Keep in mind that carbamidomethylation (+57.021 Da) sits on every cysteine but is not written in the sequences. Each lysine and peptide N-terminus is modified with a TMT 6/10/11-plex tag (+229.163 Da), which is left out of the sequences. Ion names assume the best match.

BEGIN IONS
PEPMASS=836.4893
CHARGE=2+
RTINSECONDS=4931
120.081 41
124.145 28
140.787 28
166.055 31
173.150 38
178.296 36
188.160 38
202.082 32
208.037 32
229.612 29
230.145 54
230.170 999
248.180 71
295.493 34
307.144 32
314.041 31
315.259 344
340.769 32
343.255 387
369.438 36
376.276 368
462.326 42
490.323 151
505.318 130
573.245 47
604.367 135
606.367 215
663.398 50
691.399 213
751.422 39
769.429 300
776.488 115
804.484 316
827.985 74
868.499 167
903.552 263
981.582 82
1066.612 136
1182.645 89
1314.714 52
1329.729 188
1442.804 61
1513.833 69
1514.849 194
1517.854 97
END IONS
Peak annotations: 376.276 (y1+); 505.318 (y2+); 606.367 (y3+); 769.429 (y4+); 868.499 (y5+); 981.582 (y6+); 1329.729 (y9+); 343.255 (b1+); 490.323 (b2+); 604.367 (b3+); 691.399 (b4+); 804.484 (b5+); 903.552 (b6+); 1066.612 (b7+); 751.422 (y4-H2O+); 315.259 (a1+); 462.326 (a2+); 776.488 (a5+); 827.985 (prec-NH3++); 202.082 (internal NS); 120.081 (immonium F); 230.170 (whole tag)
First choice: IFNSLVYTEK - confident
Calculated monoisotopic mass: 1670.9649 Da
Precursor error: -0.5 ppm
Matched intensity: 80%
Bond coverage: 9 of 9
Source protein: VWFA and cache domain-containing protein 1 (Cachd1, Q6PDJ1)
Position in protein: 82-91
Protein's organism: Mus musculus
Order not fixed by the main ion series: none

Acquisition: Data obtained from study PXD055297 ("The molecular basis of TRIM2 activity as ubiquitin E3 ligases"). The study's record names Homo sapiens and Mus musculus. Conditions of this sample: method: TMT isobaric labelling, high pH reversed-phase fractionation, nanoLC-MS/MS DDA; fraction: fraction 7. Proteins were proteolysed with trypsin. These are HCD spectra.